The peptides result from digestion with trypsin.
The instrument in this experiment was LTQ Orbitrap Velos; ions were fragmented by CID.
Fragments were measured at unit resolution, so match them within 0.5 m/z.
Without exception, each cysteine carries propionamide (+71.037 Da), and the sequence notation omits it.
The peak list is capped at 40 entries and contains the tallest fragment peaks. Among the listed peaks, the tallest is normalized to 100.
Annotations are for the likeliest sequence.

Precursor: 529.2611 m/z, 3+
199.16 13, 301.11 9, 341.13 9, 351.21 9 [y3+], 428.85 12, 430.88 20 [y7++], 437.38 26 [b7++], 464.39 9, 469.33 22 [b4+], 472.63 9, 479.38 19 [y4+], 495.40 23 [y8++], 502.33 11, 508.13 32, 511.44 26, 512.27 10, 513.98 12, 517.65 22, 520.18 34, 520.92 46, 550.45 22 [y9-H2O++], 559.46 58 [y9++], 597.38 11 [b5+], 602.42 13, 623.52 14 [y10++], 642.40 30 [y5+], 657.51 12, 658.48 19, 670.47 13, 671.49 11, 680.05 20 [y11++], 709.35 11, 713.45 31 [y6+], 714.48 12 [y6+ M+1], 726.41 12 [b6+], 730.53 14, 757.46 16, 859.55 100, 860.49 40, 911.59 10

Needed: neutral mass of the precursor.
M = (m/z − 1.00728) × 3 = 1584.761 Da.

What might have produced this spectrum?
1. LNLQQEM[Oxidation]AYQFGK (prob. 0.99)

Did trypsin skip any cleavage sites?
None present.

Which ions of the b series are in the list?
b4, b5, b6 and b7.